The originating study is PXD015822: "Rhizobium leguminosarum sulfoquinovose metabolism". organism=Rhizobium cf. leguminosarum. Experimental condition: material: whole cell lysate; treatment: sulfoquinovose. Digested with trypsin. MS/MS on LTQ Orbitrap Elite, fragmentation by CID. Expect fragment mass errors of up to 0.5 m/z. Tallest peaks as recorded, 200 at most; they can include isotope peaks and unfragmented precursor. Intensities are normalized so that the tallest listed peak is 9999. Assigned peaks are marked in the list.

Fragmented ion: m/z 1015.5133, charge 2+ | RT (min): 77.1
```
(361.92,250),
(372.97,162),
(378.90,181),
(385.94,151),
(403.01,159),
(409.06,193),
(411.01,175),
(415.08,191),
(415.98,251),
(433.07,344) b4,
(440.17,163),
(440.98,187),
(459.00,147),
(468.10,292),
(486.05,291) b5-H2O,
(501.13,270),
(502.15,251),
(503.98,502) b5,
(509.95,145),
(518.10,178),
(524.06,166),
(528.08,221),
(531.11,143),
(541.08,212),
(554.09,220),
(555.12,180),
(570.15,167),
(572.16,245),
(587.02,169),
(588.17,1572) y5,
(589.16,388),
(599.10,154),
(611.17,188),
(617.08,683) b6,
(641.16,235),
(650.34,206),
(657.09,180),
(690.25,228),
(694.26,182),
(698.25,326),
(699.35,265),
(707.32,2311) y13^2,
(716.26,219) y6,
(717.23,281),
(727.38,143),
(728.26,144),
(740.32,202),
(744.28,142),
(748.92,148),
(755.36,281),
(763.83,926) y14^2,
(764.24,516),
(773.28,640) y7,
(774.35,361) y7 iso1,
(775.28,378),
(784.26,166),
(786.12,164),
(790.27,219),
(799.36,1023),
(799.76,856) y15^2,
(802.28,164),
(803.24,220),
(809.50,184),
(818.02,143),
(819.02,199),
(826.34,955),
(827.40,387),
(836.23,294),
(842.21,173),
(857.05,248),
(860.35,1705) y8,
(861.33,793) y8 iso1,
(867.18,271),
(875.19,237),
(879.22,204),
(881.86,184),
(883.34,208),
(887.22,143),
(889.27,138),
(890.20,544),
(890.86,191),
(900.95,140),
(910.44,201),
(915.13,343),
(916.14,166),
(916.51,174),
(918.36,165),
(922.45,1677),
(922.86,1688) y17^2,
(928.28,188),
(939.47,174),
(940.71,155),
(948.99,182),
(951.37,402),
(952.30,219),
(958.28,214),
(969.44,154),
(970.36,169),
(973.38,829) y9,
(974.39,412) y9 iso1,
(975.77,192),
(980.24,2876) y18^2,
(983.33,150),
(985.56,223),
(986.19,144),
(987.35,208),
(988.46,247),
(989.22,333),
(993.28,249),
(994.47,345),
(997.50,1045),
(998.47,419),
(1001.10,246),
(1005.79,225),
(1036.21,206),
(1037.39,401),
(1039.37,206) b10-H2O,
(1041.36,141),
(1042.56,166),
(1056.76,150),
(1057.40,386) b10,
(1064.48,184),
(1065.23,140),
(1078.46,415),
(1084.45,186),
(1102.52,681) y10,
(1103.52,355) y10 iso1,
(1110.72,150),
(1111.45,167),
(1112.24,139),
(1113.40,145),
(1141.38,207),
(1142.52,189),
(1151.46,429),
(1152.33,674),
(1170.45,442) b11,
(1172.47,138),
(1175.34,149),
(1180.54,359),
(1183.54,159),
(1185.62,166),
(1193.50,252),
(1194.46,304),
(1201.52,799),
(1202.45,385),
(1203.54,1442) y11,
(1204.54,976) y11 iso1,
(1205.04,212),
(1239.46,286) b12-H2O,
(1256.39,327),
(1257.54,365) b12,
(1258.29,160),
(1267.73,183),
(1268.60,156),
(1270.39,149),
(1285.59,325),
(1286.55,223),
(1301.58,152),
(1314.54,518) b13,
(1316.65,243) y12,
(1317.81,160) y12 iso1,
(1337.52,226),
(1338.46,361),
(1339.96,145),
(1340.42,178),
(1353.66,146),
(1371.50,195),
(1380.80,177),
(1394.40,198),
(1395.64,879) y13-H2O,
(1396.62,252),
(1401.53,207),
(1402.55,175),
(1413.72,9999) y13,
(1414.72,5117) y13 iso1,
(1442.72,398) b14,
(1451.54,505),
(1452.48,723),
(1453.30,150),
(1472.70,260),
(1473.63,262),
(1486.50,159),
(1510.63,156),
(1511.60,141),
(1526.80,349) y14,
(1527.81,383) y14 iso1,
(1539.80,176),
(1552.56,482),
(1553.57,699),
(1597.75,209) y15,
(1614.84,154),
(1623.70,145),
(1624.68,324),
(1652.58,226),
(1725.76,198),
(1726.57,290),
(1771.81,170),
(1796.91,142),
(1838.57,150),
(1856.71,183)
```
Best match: ADMDALPLTEISGKPWASK (0.99)
PTMs: none; Calculated monoisotopic mass: 2029.0190 Da; Error: -3.4 ppm; Intensity explained: 49%; Bonds covered: 13 of 18